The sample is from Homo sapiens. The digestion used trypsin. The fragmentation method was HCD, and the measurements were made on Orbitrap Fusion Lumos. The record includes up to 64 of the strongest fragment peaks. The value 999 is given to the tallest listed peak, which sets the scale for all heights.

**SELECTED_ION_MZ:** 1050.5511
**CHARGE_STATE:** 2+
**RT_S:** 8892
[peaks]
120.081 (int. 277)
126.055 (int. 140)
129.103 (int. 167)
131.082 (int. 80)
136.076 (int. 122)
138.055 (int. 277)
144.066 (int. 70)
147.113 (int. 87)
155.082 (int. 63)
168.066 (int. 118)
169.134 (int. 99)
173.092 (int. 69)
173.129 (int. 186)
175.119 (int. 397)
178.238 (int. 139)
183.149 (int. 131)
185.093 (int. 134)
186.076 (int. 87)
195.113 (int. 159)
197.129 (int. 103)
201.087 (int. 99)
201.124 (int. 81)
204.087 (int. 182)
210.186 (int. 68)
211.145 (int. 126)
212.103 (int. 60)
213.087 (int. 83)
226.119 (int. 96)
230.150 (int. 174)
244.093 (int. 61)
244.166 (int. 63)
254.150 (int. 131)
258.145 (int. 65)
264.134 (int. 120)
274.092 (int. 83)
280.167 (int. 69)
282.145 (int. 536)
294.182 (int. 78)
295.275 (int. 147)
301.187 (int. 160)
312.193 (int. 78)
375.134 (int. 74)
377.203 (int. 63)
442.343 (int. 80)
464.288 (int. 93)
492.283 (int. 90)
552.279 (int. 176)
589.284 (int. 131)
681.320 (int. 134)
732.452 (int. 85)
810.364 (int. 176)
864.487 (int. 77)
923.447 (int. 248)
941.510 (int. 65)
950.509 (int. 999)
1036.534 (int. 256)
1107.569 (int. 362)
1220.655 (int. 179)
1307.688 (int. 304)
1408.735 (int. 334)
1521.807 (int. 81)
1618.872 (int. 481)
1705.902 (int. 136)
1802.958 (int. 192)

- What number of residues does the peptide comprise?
  Peptide length = 19 residues.

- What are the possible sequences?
  EAPPSPLTSLALLEEYVDR, very strong

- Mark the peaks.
  y1 (175.12), y4 (552.28), y5 (681.32), y6 (810.36), y7 (923.45), y8 (1036.53), y9 (1107.57), y10 (1220.66), y11 (1307.69), y12 (1408.74), y13 (1521.81), y14 (1618.87), y15 (1705.90), y16 (1802.96), y17^2+ (950.51), b2 (201.09), y17-18^2+ (941.51), a2 (173.09), int(SL-28) (173.13), int(PL-28) (183.15), int(PS) (185.09), int(PP) (195.11), int(SL) (201.12), int(PL) (211.15), int(PPS-18) (264.13), int(PPS) (282.15), int(PLT-18) (294.18), int(PLT) (312.19), int(PPSPL) (492.28), imm Y (136.08)

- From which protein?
  EMILIN-3 (EMILIN3, Q9NT22), residues 288 to 306.

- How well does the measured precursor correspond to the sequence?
  We calculate m/z 1050.5466, so the error is +4.3 ppm.

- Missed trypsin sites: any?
  Zero.